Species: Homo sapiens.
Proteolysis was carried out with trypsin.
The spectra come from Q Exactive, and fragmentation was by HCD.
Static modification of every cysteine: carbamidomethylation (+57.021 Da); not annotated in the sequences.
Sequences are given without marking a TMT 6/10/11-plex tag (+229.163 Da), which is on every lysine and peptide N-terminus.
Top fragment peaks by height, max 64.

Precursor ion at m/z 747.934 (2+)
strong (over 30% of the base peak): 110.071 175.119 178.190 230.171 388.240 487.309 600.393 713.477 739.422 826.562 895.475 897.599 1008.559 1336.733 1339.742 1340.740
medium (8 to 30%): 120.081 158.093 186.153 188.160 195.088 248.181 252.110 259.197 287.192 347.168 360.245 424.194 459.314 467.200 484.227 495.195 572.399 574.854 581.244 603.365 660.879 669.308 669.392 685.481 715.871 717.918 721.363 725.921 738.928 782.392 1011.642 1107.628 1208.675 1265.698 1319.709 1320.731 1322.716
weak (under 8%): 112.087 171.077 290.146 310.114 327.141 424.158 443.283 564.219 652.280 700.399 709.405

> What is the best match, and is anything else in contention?
GTVIIIANHGDR (99%)

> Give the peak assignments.
y1: 175.119
y2: 290.146
y3: 347.168
y4: 484.227
y6: 669.308
y7: 782.392
y8: 895.475
y9: 1008.559
y10: 1107.628
y11: 1208.675
b1: 287.192
b2: 388.240
b3: 487.309
b4: 600.393
b5: 713.477
b6: 826.562
b7: 897.599
b8: 1011.642
b9^2: 574.854
b10^2: 603.365
b11^2: 660.879
y1-NH3: 158.093
y4-NH3: 467.200
y5-NH3: 581.244
y6-NH3: 652.280
a1: 259.197
a2: 360.245
a3: 459.314
a4: 572.399
a5: 685.481
prec-H2O^2: 738.928
prec-NH3^2: 739.422
internal-HG: 195.088
internal-NH: 252.110
internal-HGD: 310.114
internal-NHGD: 424.158
immonium H: 110.071
immonium R-NH3: 112.087
intact tag: 230.171

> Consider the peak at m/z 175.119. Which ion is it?
The peak at m/z 175.119 is assigned to y1, which represents the last residue (R), charge 1+.

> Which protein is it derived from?
UTP--glucose-1-phosphate uridylyltransferase (UGP2, Q16851), residues 474 to 485.

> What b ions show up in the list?
b1, b2, b3, b4, b5, b6, b7, b8, b9, b10 and b11.